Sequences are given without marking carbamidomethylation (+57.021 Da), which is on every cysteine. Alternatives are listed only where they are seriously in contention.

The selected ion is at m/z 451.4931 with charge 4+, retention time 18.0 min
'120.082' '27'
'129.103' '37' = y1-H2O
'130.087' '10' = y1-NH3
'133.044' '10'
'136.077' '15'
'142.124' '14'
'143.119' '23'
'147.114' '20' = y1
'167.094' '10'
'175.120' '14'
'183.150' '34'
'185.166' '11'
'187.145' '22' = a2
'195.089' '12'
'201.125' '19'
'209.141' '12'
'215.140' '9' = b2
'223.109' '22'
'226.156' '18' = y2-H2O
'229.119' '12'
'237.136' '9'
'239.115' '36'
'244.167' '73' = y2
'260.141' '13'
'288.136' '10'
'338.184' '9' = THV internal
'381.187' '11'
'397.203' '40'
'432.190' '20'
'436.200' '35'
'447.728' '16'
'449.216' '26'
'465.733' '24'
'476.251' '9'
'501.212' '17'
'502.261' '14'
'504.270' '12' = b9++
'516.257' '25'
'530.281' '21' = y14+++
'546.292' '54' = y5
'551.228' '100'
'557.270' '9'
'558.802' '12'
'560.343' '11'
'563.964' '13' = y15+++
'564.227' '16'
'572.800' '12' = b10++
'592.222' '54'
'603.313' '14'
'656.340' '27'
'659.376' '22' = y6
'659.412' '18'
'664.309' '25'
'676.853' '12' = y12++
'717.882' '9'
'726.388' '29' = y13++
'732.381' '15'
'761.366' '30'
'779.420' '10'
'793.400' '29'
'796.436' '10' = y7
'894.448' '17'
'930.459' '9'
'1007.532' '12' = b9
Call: ITHVIRGDDHISNTPK
Reliability: 99%
Modified residues: none
Formula: C77H127N25O25
Mass error: -0.1 ppm
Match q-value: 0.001
Measured neutral mass: 1801.943 Da

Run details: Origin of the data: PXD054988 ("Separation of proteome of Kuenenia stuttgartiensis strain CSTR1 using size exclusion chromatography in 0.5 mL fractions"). Material from Candidatus Kuenenia stuttgartensis was analysed. Conditions of this sample: run type: fraction series; strain: CSTR1; material: cell extract; extract: size exclusion fraction F17 (0.5 mL); fraction: F17. The proteins had been digested by trypsin. For these measurements the instrument was Orbitrap Fusion and fragmentation was done by HCD.